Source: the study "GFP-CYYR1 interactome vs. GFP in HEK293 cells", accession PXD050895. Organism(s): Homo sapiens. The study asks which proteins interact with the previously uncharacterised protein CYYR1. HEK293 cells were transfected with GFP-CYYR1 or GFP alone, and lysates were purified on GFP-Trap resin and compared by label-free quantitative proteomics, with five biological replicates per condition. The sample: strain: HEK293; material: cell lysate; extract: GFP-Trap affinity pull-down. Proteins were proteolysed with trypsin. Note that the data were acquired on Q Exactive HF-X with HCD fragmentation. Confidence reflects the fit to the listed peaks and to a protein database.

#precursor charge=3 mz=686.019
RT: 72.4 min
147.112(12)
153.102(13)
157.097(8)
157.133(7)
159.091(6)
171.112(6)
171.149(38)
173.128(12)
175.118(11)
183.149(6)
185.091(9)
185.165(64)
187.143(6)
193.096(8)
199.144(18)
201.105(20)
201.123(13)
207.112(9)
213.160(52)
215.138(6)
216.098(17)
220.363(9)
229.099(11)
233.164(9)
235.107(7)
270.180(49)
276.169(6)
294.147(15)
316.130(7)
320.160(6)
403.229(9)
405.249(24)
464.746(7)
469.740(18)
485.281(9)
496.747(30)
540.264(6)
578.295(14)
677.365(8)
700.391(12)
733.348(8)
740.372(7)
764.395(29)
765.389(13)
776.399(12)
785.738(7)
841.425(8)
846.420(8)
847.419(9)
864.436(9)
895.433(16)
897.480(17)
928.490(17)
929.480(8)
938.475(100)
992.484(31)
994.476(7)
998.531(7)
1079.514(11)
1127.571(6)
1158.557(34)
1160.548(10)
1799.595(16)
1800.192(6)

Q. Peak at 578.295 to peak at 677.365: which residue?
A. The difference is 99.070, which corresponds to valine (V), residue mass 99.068.

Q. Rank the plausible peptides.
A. VVSQYSSLLSPMSVNAVM(ox)K
Posterior probability: 0.99

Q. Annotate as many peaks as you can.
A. 147.112 is y_1+ | 171.149 is a_2+ | 199.144 is b_2+ | 294.147 is y_2+ | 316.130 is internal SPM | 464.746 is y_9-CH4SO++ | 496.747 is y_9++ | 540.264 is y_10++ | 578.295 is y_5+ | 677.365 is y_6+ | 733.348 is b_7-H2O+ | 740.372 is y_14++ | 764.395 is y_7+ | 847.419 is b_8-NH3+ | 864.436 is b_8+ | 895.433 is y_8+ | 928.490 is y_9-CH4SO+ | 992.484 is y_9+ | 1079.514 is y_10+
Probably co-isolated: IVGYPTSFMSLR/2 at m/z 685.86, with 175.118 is y_1+ | 213.160 is b_2+ | 270.180 is b_3+ | 841.425 is y_7+ | 938.475 is y_8+ | 1158.557 is y_10+